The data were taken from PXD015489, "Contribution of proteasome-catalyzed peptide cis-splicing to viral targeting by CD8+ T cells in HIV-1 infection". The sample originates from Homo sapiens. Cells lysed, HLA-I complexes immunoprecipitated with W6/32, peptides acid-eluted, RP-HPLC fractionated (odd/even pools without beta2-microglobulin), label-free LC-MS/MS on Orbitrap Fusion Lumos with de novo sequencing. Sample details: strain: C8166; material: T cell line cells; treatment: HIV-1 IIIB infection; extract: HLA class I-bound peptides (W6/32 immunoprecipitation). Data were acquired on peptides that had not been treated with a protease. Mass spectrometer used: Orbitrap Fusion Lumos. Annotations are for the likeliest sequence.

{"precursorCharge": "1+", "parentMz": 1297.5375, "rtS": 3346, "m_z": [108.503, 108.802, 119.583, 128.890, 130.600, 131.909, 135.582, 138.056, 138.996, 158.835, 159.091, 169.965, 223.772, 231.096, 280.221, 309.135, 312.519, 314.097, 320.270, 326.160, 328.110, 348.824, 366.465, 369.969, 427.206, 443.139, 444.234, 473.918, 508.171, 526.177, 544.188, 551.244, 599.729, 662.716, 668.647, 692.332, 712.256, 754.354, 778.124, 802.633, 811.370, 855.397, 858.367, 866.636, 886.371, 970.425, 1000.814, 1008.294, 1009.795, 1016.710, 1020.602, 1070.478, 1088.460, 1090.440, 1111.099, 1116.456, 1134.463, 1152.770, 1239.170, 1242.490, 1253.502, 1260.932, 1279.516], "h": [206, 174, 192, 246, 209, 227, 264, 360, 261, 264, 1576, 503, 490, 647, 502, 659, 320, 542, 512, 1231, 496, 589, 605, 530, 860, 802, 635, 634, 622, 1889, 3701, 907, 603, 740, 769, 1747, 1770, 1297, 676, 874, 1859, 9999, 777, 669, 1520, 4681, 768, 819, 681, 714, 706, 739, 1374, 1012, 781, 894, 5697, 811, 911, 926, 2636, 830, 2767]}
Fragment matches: 754.354 is y5; 855.397 is y6; 970.425 is y7; 328.110 is b3; 443.139 is b4; 544.188 is b5; 886.371 is b7; 1116.456 is b9; 526.177 is b5-H2O; 712.256 is b6-H2O; 858.367 is a7; 1088.460 is a9; 1279.516 is precursor-H2O; 231.096 is internal-TE; 444.234 is internal-TWR; 159.091 is imm W
Best match: (pyro)-QTDDTWRTEY
Conf.: 99%
PTMs: cyclisation to pyroglutamate on the N-terminus
Chemical formula: C56H76N14O22
Mass error: +3.4 ppm
From protein: Zinc finger MYM-type protein 2 (ZMYM2, Q9UBW7)
Order not fixed by the main ion series: Q1-D3, W6-R7, T8-E9